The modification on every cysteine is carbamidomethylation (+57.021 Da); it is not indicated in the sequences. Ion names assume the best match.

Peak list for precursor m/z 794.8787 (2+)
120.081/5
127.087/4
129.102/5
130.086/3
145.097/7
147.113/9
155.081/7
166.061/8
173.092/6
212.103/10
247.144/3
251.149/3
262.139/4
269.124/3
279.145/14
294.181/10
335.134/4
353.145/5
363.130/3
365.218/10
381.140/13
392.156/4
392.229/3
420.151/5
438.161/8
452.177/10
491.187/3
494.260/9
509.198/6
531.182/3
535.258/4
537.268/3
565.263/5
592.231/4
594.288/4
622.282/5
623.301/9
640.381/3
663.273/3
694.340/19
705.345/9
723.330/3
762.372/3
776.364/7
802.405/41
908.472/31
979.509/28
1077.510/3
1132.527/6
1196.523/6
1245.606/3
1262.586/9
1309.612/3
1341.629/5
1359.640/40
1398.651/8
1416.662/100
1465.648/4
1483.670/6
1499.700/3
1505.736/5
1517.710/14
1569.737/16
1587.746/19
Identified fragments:
120.081  Imm-F
129.102  y1-H2O
130.086  y1-NH3
145.097  a2
147.113  y1
155.081  b2-H2O
173.092  b2
212.103  b3-H2O
294.181  y2
353.145  TGPN[Ammonia-loss] internal
365.218  y3
381.140  PN[Ammonia-loss]GE internal
452.177  PN[Ammonia-loss]GEA internal
494.260  y4
565.263  PN[Ammonia-loss]GEAL internal
592.231  b7-H2O
623.301  y5
663.273  b8-H2O
694.340  y6
776.364  b9-H2O
908.472  y8
979.509  y9
1262.586  y12
1341.629  y13-H2O
1359.640  y13
1398.651  y14-H2O
1416.662  y14
1499.700  y15-H2O
1517.710  y15
Sequences that fit:
1. ATGPN[Ammonia-loss]GEALTAEEAFK	0.70
2. something unlisted	0.30
Observed mass: 1587.743 Da

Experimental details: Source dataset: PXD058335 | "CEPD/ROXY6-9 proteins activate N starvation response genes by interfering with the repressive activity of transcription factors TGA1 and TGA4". Derived from Arabidopsis thaliana. For digestion, trypsin was used. MS instrument: Q Exactive HF. Fragment peaks have been charge-reduced to 1+ wherever their charge could be determined.